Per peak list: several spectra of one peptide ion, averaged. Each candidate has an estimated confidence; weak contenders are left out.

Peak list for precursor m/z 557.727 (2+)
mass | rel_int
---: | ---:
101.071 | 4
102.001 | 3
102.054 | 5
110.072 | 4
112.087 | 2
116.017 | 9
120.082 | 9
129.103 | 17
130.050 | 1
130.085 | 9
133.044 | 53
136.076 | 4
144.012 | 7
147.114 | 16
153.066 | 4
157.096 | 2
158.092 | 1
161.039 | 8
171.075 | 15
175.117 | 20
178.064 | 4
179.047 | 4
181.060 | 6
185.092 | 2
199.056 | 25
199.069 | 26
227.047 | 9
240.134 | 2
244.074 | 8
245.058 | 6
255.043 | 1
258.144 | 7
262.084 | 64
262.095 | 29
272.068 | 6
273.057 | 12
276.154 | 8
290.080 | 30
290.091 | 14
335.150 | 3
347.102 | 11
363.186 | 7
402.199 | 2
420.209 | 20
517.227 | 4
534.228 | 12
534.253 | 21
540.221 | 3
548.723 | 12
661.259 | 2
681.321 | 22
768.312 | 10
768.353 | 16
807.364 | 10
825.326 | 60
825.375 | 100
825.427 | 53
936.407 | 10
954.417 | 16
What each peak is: y1 +K at 147.114, y2 +E at 276.154, y3 +S at 363.186, y4 +G at 420.209, y5 +N at 534.253, y6 +F at 681.321, y7 +S at 768.353, y8 +G at 825.375, y9 +E at 954.417, b2 +C[+57.0215]E at 290.080, b3 +G at 347.102, y1-H2O at 129.103, y1-NH3 at 130.085, y2-H2O at 258.144, y4-H2O at 402.199, y5-NH3 at 517.227, y8-H2O at 807.364, y9-H2O at 936.407, b2-H2O at 272.068, a1 at 133.044, a2 at 262.084, precursor-H2O^2 at 548.723, imm. E at 102.054, imm. F at 120.082
Possible identities: {"C[+57.0215]EGSFNGSEK": "very high, 99%"}
Formula: C44H67N13O19S
Theoretical neutral mass: 1113.4397 Da
Share of listed intensity explained: 56%
Stretches of unproven order: none

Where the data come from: The material is from Homo sapiens. Tandem mass spectra were obtained by HCD.